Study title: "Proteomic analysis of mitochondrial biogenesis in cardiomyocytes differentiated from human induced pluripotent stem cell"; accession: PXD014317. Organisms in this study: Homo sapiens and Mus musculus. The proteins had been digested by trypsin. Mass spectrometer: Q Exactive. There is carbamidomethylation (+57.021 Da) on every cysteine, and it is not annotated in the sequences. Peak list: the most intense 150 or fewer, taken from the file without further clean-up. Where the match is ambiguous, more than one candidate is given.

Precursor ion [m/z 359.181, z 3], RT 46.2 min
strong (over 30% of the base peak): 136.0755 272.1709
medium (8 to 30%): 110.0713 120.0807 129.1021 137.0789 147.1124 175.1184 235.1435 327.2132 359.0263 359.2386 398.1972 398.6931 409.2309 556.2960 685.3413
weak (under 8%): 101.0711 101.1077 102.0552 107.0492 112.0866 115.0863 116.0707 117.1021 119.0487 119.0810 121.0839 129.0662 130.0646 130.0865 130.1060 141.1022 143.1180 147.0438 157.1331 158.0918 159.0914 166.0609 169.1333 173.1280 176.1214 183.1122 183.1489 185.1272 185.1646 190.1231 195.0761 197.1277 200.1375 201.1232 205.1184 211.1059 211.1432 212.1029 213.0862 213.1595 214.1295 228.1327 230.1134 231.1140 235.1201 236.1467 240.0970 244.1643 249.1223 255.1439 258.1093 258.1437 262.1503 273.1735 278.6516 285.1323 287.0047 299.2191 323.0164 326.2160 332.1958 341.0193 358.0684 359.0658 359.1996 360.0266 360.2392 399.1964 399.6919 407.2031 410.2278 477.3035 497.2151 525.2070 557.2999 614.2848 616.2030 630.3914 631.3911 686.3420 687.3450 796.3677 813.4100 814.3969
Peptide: YVQEFHPR
Probability correct: 99%
Mods: none | Chemical formula: C50H70N14O13 | Matched intensity: 64% | Backbone bonds with an ion: 6 of 7 | Protein: Protein SCO2 homolog, mitochondrial (Sco2, Q8VCL2) | Residues: 169-176 | Taxon: Mus musculus | Precursor neutral mass: 1074.521 Da
Assignments:
136.08 Y immonium
272.17 y2
110.07 H immonium
235.14 a2
175.12 y1
120.08 F immonium
398.69 y6-NH3^2+
398.20 y6-H2O^2+
685.34 y5
556.30 y4
409.23 y3
137.08 Y immonium isotope
228.13 int. VQ
399.20 y6-NH3^2+ isotope
686.34 y5 isotope
101.07 Q immonium
102.06 E immonium
273.17 y2 isotope
230.11 int. QE-CO
557.30 y4 isotope
240.10 int. QE-H2O
205.12 y3^2+
258.11 int. QE
235.12 int. HP
112.09 R-NH3 immonium
236.15 a2 isotope
158.09 y1-NH3
687.35 y5 2nd isotope
407.20 y6^2+
255.14 y2-NH3
176.12 y1 isotope
231.11 int. QE-CO isotope
285.13 int. FH
796.37 y6-NH3
121.08 F immonium isotope
278.65 y4^2+
200.14 int. VQ-CO